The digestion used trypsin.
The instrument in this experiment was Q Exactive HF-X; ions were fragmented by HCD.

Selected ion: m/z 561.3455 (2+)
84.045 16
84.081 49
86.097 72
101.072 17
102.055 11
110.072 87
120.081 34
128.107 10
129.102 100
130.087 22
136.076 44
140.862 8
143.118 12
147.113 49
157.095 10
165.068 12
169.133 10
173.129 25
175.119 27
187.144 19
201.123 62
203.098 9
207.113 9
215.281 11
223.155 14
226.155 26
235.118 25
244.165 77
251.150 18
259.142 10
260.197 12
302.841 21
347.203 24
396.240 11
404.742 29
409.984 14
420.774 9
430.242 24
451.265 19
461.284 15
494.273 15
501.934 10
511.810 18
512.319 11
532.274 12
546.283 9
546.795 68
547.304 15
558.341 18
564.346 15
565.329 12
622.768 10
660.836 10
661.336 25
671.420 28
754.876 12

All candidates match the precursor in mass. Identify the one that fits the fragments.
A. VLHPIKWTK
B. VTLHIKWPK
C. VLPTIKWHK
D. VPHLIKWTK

VTLHIKWPK, option B. b and y ions with a match: 2 for A, 11 for B, 2 for C and 2 for D.

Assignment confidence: 99%
Annotation: imm(K-NH3) at 84.081 | imm(L/I) at 86.097 | imm(H) at 110.072 | y1-H2O at 129.102 | y1-NH3 at 130.087 | y1 at 147.113 | a2 at 173.129 | b2 at 201.123 | int LH-CO at 223.155 | y2-H2O at 226.155 | y2 at 244.165 | int LH at 251.150 | y6++ at 404.742 | y3 at 430.242 | b4 at 451.265 | y7++ at 461.284 | y8++ at 511.810 | y4 at 558.341 | b5 at 564.346 | y5 at 671.420